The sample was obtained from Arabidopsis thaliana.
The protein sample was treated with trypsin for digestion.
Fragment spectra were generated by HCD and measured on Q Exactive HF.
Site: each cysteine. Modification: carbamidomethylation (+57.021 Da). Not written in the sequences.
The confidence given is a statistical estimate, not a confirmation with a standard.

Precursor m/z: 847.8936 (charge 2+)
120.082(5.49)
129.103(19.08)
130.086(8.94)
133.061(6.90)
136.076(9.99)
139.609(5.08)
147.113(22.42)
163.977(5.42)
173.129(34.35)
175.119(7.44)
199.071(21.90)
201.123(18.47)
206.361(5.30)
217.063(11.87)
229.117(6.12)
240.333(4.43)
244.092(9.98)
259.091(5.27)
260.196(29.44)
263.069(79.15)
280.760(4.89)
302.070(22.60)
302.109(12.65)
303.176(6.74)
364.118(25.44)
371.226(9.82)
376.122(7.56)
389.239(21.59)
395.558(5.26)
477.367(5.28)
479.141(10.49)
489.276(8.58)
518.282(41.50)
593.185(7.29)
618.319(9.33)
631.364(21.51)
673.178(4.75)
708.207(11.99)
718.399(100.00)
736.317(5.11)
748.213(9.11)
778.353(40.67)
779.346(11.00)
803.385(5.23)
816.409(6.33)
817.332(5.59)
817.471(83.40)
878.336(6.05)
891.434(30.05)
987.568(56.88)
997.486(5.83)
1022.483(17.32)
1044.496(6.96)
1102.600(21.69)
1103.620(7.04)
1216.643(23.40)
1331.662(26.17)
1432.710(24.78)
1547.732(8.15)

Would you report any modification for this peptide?
Yes. Present: oxidation on M1.

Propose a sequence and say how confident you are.
1. M[Oxidation]DTDNDGIVSIEELK, 99%

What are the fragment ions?
129.103 (y1-H2O), 130.086 (y1-NH3), 147.113 (y1), 173.129 (int. SI-CO), 199.071 (b2-CH4SO), 201.123 (int. SI), 259.091 (int. EE), 260.196 (y2), 263.069 (b2), 364.118 (b3), 371.226 (y3-H2O), 389.239 (y3), 479.141 (b4), 518.282 (y4), 593.185 (b5), 631.364 (y5), 708.207 (b6), 718.399 (y6), 748.213 (b7-NH3), 817.471 (y7), 987.568 (y9), 1102.600 (y10), 1216.643 (y11), 1331.662 (y12), 1432.710 (y13), 1547.732 (y14)